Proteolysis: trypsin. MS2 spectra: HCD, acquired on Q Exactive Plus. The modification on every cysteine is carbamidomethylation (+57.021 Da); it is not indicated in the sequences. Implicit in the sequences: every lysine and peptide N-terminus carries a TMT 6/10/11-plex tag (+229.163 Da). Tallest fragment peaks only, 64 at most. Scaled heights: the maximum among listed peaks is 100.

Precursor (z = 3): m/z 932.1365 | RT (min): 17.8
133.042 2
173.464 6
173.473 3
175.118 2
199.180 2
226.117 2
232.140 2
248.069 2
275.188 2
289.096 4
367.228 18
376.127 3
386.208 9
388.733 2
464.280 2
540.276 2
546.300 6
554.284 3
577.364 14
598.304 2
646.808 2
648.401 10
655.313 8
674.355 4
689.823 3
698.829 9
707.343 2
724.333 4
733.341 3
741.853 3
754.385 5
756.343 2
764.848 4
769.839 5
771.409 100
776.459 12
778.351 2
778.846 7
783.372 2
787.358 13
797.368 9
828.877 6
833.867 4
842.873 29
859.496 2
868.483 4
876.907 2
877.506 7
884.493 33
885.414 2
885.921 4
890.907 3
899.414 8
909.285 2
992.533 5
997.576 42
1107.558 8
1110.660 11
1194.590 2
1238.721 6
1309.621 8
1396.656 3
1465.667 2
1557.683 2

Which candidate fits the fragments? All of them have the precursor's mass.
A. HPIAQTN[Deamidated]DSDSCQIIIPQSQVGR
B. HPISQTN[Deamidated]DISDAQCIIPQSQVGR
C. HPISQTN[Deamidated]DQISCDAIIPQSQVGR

HPIAQTN[Deamidated]DSDSCQIIIPQSQVGR, candidate A.

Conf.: 99%
Fragment annotation: imm C(cam) at 133.042, y1 at 175.118, int. PQ at 226.117, y2 at 232.140, int. SC at 248.069, int. CQ at 289.096, b1 at 367.228, int. SCQ at 376.127, y7^2 at 386.208, b5^2 at 388.733, b2 at 464.280, int. PQSQV at 540.276, y5 at 546.300, b8^2 at 554.284, b3 at 577.364, b4 at 648.401, b10^2 at 655.313, y6 at 674.355, b11-H2O^2 at 689.823, b11^2 at 698.829, y7-NH3 at 754.385, b12-H2O^2 at 769.839, y7 at 771.409, b5 at 776.459, b12^2 at 778.846, b13-H2O^2 at 833.867, b13^2 at 842.873, b6-H2O at 859.496, b6 at 877.506, y8 at 884.493, b14-NH3^2 at 890.907, b14^2 at 899.414, b7 at 992.533, y9 at 997.576, b8 at 1107.558, y10 at 1110.660, b9 at 1194.590, y11 at 1238.721, b10 at 1309.621, b11 at 1396.656